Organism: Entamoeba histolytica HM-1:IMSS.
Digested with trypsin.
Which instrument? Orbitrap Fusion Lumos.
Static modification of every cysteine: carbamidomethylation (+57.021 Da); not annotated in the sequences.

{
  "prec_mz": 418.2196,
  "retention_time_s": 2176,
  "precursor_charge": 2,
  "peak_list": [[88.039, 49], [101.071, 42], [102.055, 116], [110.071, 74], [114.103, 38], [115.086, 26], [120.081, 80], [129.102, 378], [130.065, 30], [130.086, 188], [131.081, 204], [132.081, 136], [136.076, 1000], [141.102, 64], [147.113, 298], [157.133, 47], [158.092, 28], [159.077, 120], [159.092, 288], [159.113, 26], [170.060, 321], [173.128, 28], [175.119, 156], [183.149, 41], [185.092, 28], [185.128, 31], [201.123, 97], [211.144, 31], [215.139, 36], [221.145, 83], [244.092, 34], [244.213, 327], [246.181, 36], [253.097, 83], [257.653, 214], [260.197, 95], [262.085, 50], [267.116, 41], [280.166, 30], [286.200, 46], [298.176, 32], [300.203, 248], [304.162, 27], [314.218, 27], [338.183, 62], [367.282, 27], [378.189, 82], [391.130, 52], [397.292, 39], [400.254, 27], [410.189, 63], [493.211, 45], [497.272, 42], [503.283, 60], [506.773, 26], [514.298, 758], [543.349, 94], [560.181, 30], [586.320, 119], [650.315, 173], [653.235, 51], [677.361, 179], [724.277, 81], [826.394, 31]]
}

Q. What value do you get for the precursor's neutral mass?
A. 834.425 Da [(m/z − 1.00728) × 2].

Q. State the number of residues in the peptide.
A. 7 residues in total.

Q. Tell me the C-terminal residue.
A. Residue: arginine (R).

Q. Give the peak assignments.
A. 175.119 [y1 +R], 304.162 [y2 +E], 514.298 [y4 +PL], 257.653 [y4^2], 677.361 [y5 +Y], 159.077 [b2 +SA], 158.092 [y1-17], 497.272 [y4-17], 131.081 [a2], 102.055 [imm. E], 136.076 [imm. Y]

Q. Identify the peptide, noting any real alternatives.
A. SAYPLER
Est. probability: 90%

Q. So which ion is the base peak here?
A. That's imm. Y at m/z 136.076, in other words the immonium ion of tyrosine.

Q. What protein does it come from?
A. LIM zinc finger domain containing protein (EHI_096420, C4LWF5), residues 12 to 18.

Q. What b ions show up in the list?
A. b2.